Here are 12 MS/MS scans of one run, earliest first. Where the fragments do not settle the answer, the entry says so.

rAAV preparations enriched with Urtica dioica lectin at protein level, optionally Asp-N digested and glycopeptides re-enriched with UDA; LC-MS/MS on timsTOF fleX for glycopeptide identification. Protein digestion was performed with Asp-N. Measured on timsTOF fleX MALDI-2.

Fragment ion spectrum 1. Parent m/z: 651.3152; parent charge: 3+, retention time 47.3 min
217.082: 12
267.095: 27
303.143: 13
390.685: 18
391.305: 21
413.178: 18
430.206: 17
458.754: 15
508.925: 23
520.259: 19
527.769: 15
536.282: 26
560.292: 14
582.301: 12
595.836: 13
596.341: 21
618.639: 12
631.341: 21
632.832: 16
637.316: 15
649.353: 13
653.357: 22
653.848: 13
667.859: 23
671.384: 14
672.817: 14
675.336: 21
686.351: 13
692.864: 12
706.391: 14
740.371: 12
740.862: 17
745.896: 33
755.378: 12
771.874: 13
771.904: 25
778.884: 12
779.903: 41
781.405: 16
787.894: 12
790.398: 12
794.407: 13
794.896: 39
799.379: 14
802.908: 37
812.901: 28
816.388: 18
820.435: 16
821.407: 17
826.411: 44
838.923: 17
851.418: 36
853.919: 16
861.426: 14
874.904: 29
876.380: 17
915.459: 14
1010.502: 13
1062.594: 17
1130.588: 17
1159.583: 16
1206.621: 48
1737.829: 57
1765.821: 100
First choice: DTGRPSTTVRYVM(ox)GNNPA - strong
Calculated mass: 1950.9218 Da; Residues the ladder does not order: D1-T2, G3-R4, P5-T8, Y11-M13, G14-N15, P17-A18
Peak assignments:
| m/z | ion |
|---|---|
| 217.08 | b2 |
| 413.18 | b4-17 |
| 430.21 | b4 |
| 527.77 | b10-17(2+) |
| 536.28 | b10(2+) |
| 740.86 | b13(2+) |
| 816.39 | b8 |
| 826.41 | b15(2+) |
| 874.90 | b16-17(2+) |
| 915.46 | b9 |
| 1737.83 | a16 |
| 1765.82 | b16 |

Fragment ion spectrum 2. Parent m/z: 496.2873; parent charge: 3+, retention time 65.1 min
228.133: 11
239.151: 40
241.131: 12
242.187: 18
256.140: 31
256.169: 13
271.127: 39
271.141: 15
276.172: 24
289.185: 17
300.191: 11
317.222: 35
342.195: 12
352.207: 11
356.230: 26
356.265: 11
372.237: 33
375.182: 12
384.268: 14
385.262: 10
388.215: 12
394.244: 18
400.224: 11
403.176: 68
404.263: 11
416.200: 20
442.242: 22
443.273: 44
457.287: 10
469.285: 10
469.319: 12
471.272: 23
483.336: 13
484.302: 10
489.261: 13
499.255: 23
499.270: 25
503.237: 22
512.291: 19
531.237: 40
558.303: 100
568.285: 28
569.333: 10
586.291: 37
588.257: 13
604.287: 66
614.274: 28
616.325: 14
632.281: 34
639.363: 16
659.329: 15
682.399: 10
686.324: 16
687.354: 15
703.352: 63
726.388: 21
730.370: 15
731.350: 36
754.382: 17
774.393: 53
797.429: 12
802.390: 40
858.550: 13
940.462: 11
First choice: DMRQTVAVGVIKAV - strong
Calculated mass: 1485.8337 Da; Residues the ladder does not order: D1-R3, V8-I11, K12-V14
Peak assignments:
| m/z | ion |
|---|---|
| 228.13 | internal AVG |
| 300.19 | y3-17 |
| 317.22 | y3 |
| 375.18 | a3 |
| 403.18 | b3 |
| 503.24 | a4 |
| 531.24 | b4 |
| 604.29 | a5 |
| 614.27 | b5-18 |
| 632.28 | b5 |
| 703.35 | a6 |
| 731.35 | b6 |
| 774.39 | a7 |
| 802.39 | b7 |
| 940.46 | b9-18 |

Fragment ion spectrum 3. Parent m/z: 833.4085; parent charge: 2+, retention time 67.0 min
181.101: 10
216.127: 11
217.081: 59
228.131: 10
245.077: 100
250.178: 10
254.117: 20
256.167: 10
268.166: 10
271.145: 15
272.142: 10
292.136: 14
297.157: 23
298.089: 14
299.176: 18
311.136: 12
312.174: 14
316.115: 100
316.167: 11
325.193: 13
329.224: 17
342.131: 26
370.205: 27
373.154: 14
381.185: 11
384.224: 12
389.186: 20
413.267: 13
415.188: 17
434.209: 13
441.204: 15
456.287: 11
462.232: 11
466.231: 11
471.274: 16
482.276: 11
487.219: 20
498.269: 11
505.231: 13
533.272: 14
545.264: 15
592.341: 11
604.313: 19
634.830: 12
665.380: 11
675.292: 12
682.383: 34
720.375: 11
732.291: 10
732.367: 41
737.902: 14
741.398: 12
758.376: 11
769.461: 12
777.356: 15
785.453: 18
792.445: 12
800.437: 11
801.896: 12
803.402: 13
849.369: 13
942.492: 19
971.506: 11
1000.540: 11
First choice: DEAVAYGAAVQAAILM(ox)G - strong
Calculated mass: 1664.8080 Da; Residues the ladder does not order: D1-E2, A5-A8, A9-G17
Peak assignments:
| m/z | ion |
|---|---|
| 217.08 | a2 |
| 245.08 | b2 |
| 256.17 | internal AAI |
| 316.12 | b3 |
| 384.22 | internal QAAI |
| 415.19 | b4 |
| 777.36 | b8 |

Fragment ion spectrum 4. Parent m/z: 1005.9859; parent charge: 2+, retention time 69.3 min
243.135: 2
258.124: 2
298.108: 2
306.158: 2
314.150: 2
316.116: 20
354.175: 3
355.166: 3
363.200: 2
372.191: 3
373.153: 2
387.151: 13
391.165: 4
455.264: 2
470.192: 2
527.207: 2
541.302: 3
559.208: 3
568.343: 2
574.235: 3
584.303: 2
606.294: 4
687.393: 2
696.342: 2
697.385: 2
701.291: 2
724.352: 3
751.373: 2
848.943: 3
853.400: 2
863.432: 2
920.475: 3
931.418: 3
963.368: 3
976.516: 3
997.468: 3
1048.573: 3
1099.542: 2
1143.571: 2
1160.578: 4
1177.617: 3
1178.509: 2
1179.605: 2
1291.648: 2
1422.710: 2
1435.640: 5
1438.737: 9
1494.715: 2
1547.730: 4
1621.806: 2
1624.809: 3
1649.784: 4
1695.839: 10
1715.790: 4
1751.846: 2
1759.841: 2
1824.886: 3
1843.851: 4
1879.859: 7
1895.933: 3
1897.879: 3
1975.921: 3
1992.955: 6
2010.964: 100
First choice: DAEAWFNEKSKELTTEI - very strong
Calculated mass: 2009.9582 Da; Residues the ladder does not order: K11-E12, L13-T14, T15-E16
Peak assignments:
| m/z | ion |
|---|---|
| 243.14 | y2-18 |
| 298.11 | b3-18 |
| 316.12 | b3 |
| 387.15 | b4 |
| 920.48 | y8 |
| 931.42 | b16-18(2+) |
| 963.37 | b8 |
| 997.47 | parent-17(2+) |
| 1048.57 | y9 |
| 1160.58 | y10-17 |
| 1177.62 | y10 |
| 1178.51 | b10 |
| 1291.65 | y11 |
| 1435.64 | b12 |
| 1438.74 | y12 |
| 1624.81 | y13 |
| 1649.78 | b14 |
| 1695.84 | y14 |
| 1824.89 | y15 |
| 1879.86 | b16 |
| 1895.93 | y16 |
| 2010.96 | parent |

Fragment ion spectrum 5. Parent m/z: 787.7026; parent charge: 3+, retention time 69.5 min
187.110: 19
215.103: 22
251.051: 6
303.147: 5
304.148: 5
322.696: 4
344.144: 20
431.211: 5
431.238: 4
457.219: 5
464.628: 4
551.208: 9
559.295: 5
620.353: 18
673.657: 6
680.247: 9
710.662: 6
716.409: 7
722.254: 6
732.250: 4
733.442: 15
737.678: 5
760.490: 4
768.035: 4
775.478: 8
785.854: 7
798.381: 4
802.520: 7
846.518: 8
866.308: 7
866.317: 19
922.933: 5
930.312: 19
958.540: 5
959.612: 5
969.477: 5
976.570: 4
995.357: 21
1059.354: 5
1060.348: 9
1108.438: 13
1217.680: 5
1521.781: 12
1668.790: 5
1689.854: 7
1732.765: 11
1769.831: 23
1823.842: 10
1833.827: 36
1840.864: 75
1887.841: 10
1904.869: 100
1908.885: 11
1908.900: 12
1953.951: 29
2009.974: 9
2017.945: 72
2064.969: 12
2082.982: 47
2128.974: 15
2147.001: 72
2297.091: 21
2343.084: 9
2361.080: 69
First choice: DVEIATYRKLLEGEEC[+45.9877]RM[+15.9949]SG - strong
Peak assignments:
| m/z | ion |
|---|---|
| 187.11 | a2 |
| 215.10 | b2 |
| 344.14 | b3 |
| 551.21 | y5-64 |
| 680.25 | y6-64 |
| 866.32 | y8-64 |
| 930.31 | y8 |
| 995.36 | y9-64 |
| 1059.35 | y9 |
| 1108.44 | y10-64 |
| 1668.79 | y14-64 |
| 1732.77 | y14 |
| 1769.83 | y15-64 |
| 1833.83 | y15 |
| 1840.86 | y16-64 |
| 1887.84 | y16-17 |
| 1904.87 | y16 |
| 1953.95 | y17-64 |
| 2017.95 | y17 |
| 2128.97 | y18-18 |
| 2147.00 | y18 |
| 2361.08 | parent |

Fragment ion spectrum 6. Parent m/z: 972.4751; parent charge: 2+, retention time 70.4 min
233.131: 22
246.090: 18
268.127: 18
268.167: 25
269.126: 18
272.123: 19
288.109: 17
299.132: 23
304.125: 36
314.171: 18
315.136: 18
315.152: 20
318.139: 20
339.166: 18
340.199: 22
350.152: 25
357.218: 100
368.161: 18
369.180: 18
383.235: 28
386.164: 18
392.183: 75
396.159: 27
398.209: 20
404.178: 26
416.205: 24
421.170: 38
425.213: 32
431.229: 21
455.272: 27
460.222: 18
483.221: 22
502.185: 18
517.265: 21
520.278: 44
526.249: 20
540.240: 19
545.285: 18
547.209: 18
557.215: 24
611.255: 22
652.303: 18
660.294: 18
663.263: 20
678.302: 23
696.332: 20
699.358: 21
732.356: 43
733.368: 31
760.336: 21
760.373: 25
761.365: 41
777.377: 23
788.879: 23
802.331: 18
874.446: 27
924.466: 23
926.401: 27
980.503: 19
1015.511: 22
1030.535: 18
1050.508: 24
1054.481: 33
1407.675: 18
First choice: DLYANTVLSGGTTMYPGIA - weak; else DLYANTVLSGGTTMYPGLA - weak
Peak assignments, assuming the first:
| m/z | ion |
|---|---|
| 268.17 | internal PGI |
| 357.22 | y4 |
| 392.18 | b3 |
| 396.16 | internal TMY |
| 431.23 | internal YPGI |
| 520.28 | y5 |
| 660.29 | b6-18 |
| 678.30 | b6 |
| 760.34 | b7-17 |
| 777.38 | b7 |
| 1054.48 | y11 |

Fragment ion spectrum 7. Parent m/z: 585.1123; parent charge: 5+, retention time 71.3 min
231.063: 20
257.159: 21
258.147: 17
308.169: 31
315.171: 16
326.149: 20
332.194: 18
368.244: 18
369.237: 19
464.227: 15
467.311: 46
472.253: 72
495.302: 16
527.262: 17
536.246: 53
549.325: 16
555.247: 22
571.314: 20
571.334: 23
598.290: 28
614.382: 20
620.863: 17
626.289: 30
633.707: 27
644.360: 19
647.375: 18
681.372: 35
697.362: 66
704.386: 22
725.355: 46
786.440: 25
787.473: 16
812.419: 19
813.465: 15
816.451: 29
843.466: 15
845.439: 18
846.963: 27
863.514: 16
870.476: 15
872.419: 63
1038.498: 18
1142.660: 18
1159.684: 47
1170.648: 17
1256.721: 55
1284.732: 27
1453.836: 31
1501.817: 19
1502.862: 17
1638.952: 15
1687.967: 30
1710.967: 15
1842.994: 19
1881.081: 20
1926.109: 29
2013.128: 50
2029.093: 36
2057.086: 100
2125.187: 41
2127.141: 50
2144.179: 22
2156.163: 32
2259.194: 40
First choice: DDAPRAVFPSIVGRPRHQGVMVGM(ox)GQK - moderate; else DDAPRAVFPSIVGRPRHQGVM(ox)VGMGQK - very weak
Peak assignments, assuming the first:
| m/z | ion |
|---|---|
| 231.06 | b2 |
| 257.16 | y2-18 |
| 258.15 | y2-17 |
| 315.17 | y3-17 |
| 332.19 | y3 |
| 472.25 | y5-64 |
| 536.25 | y5 |
| 555.25 | b5 |
| 571.33 | internal PRAVF |
| 598.29 | a6 |
| 626.29 | b6 |
| 697.36 | a7 |
| 725.36 | b7 |
| 872.42 | b8 |
| 1038.50 | b10-18 |
| 2029.09 | a19 |
| 2057.09 | b19 |
| 2156.16 | b20 |

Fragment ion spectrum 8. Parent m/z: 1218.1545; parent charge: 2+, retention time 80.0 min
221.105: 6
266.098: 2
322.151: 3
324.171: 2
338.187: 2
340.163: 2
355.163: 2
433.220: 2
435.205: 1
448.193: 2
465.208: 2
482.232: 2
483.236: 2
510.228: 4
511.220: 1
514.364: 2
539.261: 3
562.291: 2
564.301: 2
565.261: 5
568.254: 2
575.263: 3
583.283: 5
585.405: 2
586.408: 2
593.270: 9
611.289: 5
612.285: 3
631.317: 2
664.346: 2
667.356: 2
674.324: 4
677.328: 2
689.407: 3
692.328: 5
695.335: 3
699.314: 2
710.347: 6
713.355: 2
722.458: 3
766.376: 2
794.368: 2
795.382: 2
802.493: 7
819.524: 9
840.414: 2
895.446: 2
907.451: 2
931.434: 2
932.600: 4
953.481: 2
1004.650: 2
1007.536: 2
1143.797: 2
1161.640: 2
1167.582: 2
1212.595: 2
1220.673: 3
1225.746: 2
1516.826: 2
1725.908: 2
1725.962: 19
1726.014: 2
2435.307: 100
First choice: DGVTHTVPIYEGYALPHAILRL - strong
Calculated mass: 2434.3009 Da; Residues the ladder does not order: D1-H5, P8-E11, G12-A14, I19-L22
Peak assignments:
| m/z | ion |
|---|---|
| 322.15 | internal THT-18 |
| 340.16 | internal THT |
| 355.16 | b4-18 |
| 482.23 | a5 |
| 510.23 | b5 |
| 514.36 | y4 |
| 583.28 | a6 |
| 585.41 | y5 |
| 593.27 | b6-18 |
| 611.29 | b6 |
| 692.33 | b7-18 |
| 710.35 | b7 |
| 722.46 | y6 |
| 802.49 | y7-17 |
| 819.52 | y7 |
| 932.60 | y8 |
| 1212.60 | b11 |
| 1725.96 | y15 |
| 2435.31 | parent |

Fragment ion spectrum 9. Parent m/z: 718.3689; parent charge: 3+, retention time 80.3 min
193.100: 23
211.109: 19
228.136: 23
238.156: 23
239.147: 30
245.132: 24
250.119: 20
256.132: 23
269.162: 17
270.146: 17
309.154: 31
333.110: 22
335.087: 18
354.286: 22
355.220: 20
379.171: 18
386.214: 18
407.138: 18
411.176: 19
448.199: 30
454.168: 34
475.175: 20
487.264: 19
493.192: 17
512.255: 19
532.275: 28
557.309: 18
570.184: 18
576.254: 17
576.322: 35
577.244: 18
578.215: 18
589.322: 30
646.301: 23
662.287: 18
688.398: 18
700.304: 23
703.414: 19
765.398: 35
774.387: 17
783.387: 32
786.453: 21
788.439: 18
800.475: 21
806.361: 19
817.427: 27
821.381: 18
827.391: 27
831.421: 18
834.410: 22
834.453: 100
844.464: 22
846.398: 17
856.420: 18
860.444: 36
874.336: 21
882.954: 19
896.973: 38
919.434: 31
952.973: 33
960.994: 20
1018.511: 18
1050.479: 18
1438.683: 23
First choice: MKLNISFPATGC[+45.9877]QKLIEVD - strong
Peak assignments:
| m/z | ion |
|---|---|
| 355.22 | b3-18 |
| 487.26 | b4 |
| 646.30 | b12-18(2+) |
| 774.39 | b14-18(2+) |
| 783.39 | b14(2+) |
| 817.43 | b7-17 |
| 831.42 | b15-17(2+) |
| 834.45 | b7 |
| 844.46 | y7 |
| 960.99 | b17(2+) |
| 1050.48 | y9 |

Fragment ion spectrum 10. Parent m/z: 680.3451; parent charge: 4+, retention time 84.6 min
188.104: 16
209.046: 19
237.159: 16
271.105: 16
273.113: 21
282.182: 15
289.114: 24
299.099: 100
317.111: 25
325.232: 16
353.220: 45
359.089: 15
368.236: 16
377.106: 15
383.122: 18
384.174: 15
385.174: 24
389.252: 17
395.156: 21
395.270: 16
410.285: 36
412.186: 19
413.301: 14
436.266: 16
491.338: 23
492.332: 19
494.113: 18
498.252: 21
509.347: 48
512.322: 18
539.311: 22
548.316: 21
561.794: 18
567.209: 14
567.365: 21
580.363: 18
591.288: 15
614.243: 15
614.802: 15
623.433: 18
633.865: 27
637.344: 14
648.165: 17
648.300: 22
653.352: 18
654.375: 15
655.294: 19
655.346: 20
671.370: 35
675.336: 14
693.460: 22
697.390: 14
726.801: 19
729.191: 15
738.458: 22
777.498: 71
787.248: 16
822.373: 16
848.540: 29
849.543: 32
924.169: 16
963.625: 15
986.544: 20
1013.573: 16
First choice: DNSLKIISNASC[+45.9877]TTNC[+45.9877]LAPLAKVIH - strong
Peak assignments:
| m/z | ion |
|---|---|
| 282.18 | internal LAP |
| 289.11 | a3 |
| 299.10 | b3-18 |
| 317.11 | b3 |
| 353.22 | internal APLA |
| 368.24 | y3 |
| 389.25 | y7(2+) |
| 395.27 | internal LAPL |
| 412.19 | b4-18 |
| 509.35 | internal PLAKV |
| 567.37 | y5 |
| 653.35 | b6-18 |
| 671.37 | b6 |
| 777.50 | y7 |
| 848.54 | y8 |

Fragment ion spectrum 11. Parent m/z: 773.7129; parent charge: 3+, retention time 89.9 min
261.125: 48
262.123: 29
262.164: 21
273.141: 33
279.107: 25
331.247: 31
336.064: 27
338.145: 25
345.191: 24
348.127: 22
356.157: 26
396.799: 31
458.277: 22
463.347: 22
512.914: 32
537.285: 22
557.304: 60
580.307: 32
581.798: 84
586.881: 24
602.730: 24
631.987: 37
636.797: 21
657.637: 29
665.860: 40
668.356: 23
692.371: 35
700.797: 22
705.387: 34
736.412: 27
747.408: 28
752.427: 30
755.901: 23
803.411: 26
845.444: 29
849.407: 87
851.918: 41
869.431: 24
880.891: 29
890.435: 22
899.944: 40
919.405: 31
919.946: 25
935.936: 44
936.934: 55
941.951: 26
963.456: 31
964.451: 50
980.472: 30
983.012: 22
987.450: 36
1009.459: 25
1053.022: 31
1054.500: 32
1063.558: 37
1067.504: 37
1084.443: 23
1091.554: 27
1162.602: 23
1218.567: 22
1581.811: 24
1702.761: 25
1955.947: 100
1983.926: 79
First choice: DRTIAYENKALM[+15.9949]LC[+45.9877]EGLFVA - strong
Peak assignments:
| m/z | ion |
|---|---|
| 345.19 | a3 |
| 356.16 | b3-17 |
| 557.30 | b5 |
| 581.80 | b10(2+) |
| 849.41 | b7 |
| 935.94 | b16(2+) |
| 963.46 | b8 |
| 1063.56 | a9 |
| 1091.55 | b9 |
| 1162.60 | b10 |
| 1955.95 | a17 |
| 1983.93 | b17 |

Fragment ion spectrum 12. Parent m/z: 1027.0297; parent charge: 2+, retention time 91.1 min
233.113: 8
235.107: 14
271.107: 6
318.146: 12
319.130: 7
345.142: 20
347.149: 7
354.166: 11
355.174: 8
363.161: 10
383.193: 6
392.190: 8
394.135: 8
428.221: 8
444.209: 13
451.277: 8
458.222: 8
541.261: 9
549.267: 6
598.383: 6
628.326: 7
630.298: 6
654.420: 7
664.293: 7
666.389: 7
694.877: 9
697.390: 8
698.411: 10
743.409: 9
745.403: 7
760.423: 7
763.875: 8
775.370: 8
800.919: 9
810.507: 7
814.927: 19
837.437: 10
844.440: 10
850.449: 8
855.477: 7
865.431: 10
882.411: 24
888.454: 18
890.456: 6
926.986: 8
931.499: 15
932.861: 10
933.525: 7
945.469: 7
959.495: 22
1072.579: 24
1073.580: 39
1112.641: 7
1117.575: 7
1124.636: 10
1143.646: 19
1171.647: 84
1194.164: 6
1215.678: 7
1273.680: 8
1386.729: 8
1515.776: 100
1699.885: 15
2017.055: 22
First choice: DFAGVERLALVTGGEIASTF - strong
Calculated mass: 2052.0528 Da; Residues the ladder does not order: D1-R7, T12-G14, S18-F20
Peak assignments:
| m/z | ion |
|---|---|
| 235.11 | a2 |
| 345.14 | internal TGGE |
| 354.17 | y3 |
| 628.33 | b12-17(2+) |
| 775.37 | b7 |
| 814.93 | b16(2+) |
| 850.45 | b17(2+) |
| 882.41 | y9 |
| 888.45 | b8 |
| 931.50 | a9 |
| 959.50 | b9 |
| 1072.58 | b10 |
| 1143.65 | a11 |
| 1171.65 | b11 |
| 1386.73 | b14 |
| 1515.78 | b15 |
| 1699.89 | b17 |